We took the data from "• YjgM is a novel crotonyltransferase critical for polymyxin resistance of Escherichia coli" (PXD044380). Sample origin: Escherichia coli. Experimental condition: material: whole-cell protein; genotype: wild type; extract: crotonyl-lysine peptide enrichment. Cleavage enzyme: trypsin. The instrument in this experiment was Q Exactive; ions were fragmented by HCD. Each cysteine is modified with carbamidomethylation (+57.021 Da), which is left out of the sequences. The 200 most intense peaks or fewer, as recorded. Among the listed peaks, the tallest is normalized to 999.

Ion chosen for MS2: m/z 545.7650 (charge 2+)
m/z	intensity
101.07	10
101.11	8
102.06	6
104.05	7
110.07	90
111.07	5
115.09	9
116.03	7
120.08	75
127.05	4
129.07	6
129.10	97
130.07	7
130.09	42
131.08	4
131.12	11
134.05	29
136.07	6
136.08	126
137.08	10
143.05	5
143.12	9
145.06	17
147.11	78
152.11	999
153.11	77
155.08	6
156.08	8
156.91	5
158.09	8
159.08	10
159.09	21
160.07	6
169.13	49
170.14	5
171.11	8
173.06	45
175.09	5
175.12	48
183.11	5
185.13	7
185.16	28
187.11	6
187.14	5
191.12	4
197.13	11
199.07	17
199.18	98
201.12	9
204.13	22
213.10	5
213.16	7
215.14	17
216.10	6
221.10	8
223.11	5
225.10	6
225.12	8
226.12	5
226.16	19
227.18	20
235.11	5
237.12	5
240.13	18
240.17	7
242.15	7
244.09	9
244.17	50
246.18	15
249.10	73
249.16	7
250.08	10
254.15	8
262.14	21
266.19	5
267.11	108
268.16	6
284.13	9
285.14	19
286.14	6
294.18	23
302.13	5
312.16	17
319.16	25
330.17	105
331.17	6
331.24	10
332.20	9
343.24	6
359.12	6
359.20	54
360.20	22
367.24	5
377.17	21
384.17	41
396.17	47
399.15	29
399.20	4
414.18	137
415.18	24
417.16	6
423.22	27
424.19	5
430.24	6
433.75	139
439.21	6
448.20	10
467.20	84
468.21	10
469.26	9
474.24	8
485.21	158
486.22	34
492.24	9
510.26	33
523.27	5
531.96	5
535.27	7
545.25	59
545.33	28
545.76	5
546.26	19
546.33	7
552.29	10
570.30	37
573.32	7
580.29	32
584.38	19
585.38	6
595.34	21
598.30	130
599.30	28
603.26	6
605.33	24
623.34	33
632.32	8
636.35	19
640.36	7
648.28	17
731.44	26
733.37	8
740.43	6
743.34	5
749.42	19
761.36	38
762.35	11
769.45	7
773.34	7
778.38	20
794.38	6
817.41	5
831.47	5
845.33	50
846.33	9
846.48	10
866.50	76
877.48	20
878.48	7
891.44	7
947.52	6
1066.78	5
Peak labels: y(1) +D = 134.05, y(2) +K[+68.0262] = 330.17, b(2) +EH = 267.11, b(3) +F = 414.18, b(4) +A = 485.21, b(5) +I = 598.30, b(6) +Y = 761.36, y(1)-18 = 116.03, y(2)-18 = 312.16, b(2)-18 = 249.10, b(3)-18 = 396.17, b(4)-18 = 467.20, b(5)-18 = 580.29, b(6)-18 = 743.34, a(1) = 102.06, a(5) = 570.30, a(6) = 733.37, int(FAI) = 332.20, int(HFAI) = 469.26, H immonium = 110.07, F immonium = 120.08, Y immonium = 136.08, H immonium M+1 = 111.07, Y immonium M+1 = 137.08, y(2) M+1 = 331.17, b(3) M+1 = 415.18, b(4)-18 M+1 = 468.21, b(4) M+1 = 486.22, b(5) M+1 = 599.30
Peptide: EHFAIYK[+68.0262]D
Est. probability: 99%
Precursor error: +2.1 ppm | Backbone bonds with an ion: 6 of 7 | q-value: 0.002 | Source protein: Ribosomal protein uL3 glutamine methyltransferase (prmB, P39199) | Position in protein: 303-310 | Organism: Escherichia coli | Measured neutral mass: 1089.515 Da | Stretches of unproven order: E1-H2